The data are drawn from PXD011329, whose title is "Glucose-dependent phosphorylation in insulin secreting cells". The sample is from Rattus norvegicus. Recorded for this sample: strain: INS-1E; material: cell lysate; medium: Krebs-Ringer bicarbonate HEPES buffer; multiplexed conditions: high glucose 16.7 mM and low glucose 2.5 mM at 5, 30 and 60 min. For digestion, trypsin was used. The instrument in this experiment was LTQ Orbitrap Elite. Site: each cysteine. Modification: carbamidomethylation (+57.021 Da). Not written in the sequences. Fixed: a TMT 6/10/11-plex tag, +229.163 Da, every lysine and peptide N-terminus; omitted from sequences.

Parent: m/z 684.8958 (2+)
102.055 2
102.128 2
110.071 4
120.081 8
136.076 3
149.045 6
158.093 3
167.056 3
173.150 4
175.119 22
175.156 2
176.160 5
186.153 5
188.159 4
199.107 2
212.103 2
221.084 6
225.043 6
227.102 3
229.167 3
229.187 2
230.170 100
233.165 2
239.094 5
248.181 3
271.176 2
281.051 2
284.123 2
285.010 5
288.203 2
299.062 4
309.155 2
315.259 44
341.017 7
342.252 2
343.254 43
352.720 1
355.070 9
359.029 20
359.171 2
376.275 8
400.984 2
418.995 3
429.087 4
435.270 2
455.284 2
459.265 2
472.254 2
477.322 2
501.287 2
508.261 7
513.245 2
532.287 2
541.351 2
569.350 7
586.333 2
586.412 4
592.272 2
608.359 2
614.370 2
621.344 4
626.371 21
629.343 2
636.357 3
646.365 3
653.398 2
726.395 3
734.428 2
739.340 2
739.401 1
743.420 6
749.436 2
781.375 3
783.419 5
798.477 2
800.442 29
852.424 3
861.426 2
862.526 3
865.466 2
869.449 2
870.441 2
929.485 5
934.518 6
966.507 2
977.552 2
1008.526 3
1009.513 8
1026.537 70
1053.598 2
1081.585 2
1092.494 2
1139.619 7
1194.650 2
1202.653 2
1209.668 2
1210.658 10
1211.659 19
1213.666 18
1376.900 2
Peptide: LPEGPPNFLR
Assignment confidence: confident
Modifications: only the fixed ones
Molecular formula: C61[13C]4H102N15[15N]O16
Calculated mass: 1367.7764 Da
Precursor error: +0.5 ppm
Explained intensity: 62%
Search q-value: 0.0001
Measured neutral mass: 1367.777 Da
Assigned peaks: 102.055 = imm E; 120.081 = imm F; 158.093 = y1-NH3; 175.119 = y1; 199.107 = PE-CO internal; 212.103 = PN internal; 227.102 = PE internal; 230.170 = intact tag; 271.176 = y2-NH3; 284.123 = PEG internal; 288.203 = y2; 309.155 = PPN internal; 315.259 = a1; 343.254 = b1; 359.171 = PNF internal; 435.270 = y3; 472.254 = PNFL internal; 532.287 = y4-NH3; 541.351 = a3; 569.350 = b3; 592.272 = PEGPPN internal; 608.359 = b4-H2O; 626.371 = b4; 629.343 = y5-NH3; 646.365 = y5; 726.395 = y6-NH3; 743.420 = y6; 783.419 = y7-NH3; 800.442 = y7; 929.485 = y8; 934.518 = b7; 1008.526 = y9-H2O; 1009.513 = y9-NH3; 1026.537 = y9; 1053.598 = a8; 1081.585 = b8